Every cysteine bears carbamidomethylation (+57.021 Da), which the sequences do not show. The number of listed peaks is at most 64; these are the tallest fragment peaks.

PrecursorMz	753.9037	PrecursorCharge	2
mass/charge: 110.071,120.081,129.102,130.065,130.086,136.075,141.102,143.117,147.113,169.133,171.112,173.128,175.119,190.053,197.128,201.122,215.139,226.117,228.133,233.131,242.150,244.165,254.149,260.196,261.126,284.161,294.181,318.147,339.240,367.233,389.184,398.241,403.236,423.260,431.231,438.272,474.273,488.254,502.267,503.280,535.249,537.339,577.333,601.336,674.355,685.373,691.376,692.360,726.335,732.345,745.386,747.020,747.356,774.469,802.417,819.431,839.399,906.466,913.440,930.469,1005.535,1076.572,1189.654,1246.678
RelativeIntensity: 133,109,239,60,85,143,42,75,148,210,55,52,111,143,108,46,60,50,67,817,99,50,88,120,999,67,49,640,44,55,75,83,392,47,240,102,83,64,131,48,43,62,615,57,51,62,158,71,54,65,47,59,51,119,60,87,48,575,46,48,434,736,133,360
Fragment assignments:
ion	m/z
y1 +K	147.113
y2 +L	260.196
y3 +Y	423.260
y5 +PG	577.333
y6 +N	691.376
y7 +Q	819.431
y8 +S	906.466
y9 +V	1005.535
y10 +A	1076.572
y11 +I	1189.654
y12 +G	1246.678
b2 +M[Oxidation]L	261.126
b3 +G	318.147
b4 +I	431.231
b5 +A	502.267
b6 +V	601.336
b9 +SQN	930.469
y1-H2O	129.102
y1-NH3	130.086
y6-NH3	674.355
b2-CH4SO	197.128
b3-CH4SO	254.149
b4-CH4SO	367.233
b5-CH4SO	438.272
b6-CH4SO	537.339
b9-NH3	913.440
a2	233.131
a4	403.236
a5	474.273
p-NH3++	745.386
int. LG-CO	143.117
int. LG	171.112
int. GIA	242.150
imm. Y	136.075
Leading candidate: M[Oxidation]LGIAVSQNPGYLK (high)
Modified residues: oxidation on M1; Calculated mass: 1505.7912 Da; Explained intensity: 79%; Cleavages seen: 11 of 13

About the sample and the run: The sample was taken from Nasonia vitripennis. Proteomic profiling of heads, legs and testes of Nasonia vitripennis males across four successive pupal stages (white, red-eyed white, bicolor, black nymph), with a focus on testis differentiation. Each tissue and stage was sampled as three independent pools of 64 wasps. Protein digestion was performed with trypsin. Instrument = Q Exactive HF.